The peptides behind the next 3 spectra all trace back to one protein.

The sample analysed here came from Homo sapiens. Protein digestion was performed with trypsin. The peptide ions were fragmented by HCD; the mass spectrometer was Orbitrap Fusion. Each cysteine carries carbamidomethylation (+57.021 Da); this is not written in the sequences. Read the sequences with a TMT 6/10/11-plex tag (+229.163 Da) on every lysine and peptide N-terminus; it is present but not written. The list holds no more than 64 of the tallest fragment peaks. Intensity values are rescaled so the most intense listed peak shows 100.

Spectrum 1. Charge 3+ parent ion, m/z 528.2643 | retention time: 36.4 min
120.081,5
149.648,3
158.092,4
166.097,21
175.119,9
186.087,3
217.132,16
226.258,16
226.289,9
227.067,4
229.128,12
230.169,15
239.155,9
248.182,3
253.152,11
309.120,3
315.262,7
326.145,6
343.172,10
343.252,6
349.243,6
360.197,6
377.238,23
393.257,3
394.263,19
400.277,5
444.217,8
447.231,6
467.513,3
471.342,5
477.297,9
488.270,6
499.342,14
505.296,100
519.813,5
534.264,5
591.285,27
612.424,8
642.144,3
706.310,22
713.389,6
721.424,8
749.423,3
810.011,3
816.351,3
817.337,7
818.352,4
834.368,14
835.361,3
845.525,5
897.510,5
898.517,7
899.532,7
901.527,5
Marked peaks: imm(F) = 120.081, y1-NH3 = 158.092, y1 = 175.119, int GQ = 186.087, tag ion = 230.169, y3-NH3 = 343.172, a1 = 349.243, y3 = 360.197, b1 = 377.238, y4 = 447.231, a2 = 477.297, b2-NH3 = 488.270, b2 = 505.296, y5 = 534.264, y6 = 591.285, y7 = 706.310, a4 = 721.424, b4 = 749.423, y8-H2O = 816.351, y8-NH3 = 817.337, y8 = 834.368
Rank 1: FQPFQDGSSGQR
Reliability: 99%

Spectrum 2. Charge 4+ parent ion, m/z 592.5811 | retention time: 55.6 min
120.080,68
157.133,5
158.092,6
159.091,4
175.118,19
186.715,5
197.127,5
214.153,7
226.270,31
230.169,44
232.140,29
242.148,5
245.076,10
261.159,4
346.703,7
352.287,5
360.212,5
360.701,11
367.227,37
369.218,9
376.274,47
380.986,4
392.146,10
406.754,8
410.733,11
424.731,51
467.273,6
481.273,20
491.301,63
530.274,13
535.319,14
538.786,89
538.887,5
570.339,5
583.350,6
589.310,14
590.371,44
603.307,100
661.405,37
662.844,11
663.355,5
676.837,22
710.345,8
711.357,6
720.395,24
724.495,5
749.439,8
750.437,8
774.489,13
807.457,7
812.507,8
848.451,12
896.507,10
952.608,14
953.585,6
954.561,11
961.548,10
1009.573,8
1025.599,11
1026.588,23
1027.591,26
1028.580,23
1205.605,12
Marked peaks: imm(F) = 120.080, int QL-CO = 214.153, tag ion = 230.169, int QL = 242.148, int DE = 245.076, int FL = 261.159, b5++ = 360.701, b1 = 367.227, y1 = 376.274, int DEF = 392.146, b6++ = 424.731, b7++ = 481.273, y2 = 491.301, b8-NH3++ = 530.274, b3 = 535.319, b8++ = 538.786, y3 = 590.371, b9++ = 603.307, y4 = 661.405, b10++ = 676.837, b5 = 720.395, y5 = 774.489, b6 = 848.451, b9 = 1205.605
Rank 1: HPAGQQLDEFLQLAVDK
Reliability: 99%

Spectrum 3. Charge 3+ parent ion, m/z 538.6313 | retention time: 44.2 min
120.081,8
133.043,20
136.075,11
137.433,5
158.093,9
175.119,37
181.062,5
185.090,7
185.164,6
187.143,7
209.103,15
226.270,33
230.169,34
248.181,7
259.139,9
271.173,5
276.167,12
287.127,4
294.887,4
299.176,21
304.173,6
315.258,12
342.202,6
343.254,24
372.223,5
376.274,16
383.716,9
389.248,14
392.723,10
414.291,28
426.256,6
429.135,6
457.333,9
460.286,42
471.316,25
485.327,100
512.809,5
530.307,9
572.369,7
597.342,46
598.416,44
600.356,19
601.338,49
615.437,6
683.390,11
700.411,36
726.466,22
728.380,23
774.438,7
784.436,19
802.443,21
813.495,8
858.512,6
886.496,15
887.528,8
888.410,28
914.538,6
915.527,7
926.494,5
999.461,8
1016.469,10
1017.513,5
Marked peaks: imm(C(cam)) = 133.043, y1-NH3 = 158.093, y1 = 175.119, int HA = 209.103, tag ion = 230.169, y2-NH3 = 259.139, y2 = 276.167, y5++ = 299.176, a1 = 315.258, b1 = 343.254, y3-NH3 = 372.223, y3 = 389.248, b2 = 414.291, int CMH = 429.135, a3 = 457.333, y4 = 460.286, b3 = 485.327, y5 = 597.342, b4 = 598.416, b5 = 726.466, y6 = 728.380, b6 = 886.496, y7 = 888.410, y8-NH3 = 999.461, y8 = 1016.469
Rank 1: IAALQCMHALTR
Reliability: 99%

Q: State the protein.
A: MMS19 nucleotide excision repair protein homolog (MMS19, Q96T76).

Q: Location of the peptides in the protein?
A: FQPFQDGSSGQR (701-712), HPAGQQLDEFLQLAVDK (768-784), IAALQCMHALTR (972-983).

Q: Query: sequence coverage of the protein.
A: Residues covered: 41; residues in the protein: 1030; coverage: 4%.